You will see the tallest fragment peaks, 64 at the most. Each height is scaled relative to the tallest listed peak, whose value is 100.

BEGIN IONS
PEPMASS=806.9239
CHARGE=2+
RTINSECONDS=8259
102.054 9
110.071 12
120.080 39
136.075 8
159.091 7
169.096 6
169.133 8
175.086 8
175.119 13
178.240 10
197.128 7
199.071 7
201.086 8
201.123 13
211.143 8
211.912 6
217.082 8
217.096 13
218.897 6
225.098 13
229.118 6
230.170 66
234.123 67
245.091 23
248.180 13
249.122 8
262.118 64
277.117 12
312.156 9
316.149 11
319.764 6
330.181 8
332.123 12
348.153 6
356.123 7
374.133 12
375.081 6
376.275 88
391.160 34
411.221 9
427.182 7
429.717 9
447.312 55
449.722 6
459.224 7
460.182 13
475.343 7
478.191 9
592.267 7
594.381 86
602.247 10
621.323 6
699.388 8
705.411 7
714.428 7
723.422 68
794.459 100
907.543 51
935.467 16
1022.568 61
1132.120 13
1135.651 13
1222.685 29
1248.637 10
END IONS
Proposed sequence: NFESLDLAEFAK(tmt)
Confidence: 0.99
Next best: none found
PTMs: a TMT 6/10/11-plex tag on K12
Backbone bonds with an ion: 10 of 11
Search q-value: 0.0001
Protein's organism: Felis catus
Neutral mass: 1611.833 Da
Assignments: Imm-E 102.054 | Imm-F 120.080 | int(ES-18) 199.071 | int(AE) 201.086 | int(SL) 201.123 | int(ES) 217.082 | int(LD) 229.118 | intact tag 230.170 | a2 234.123 | b2-17 245.091 | int(FE-28) 249.122 | b2 262.118 | int(FE) 277.117 | int(SLD) 316.149 | int(AEF) 348.153 | b3-17 374.133 | y1 376.275 | b3 391.160 | y2 447.312 | b4-18 460.182 | b4 478.191 | y3 594.381 | y4-18 705.411 | y4 723.422 | y5 794.459 | y6 907.543 | y7 1022.568 | y8 1135.651 | y9 1222.685

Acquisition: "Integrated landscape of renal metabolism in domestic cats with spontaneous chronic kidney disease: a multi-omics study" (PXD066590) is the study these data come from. The sample comes from Felis catus. Sample details: material: kidney cortex. The proteins had been digested by trypsin. The instrument was Orbitrap Fusion Lumos.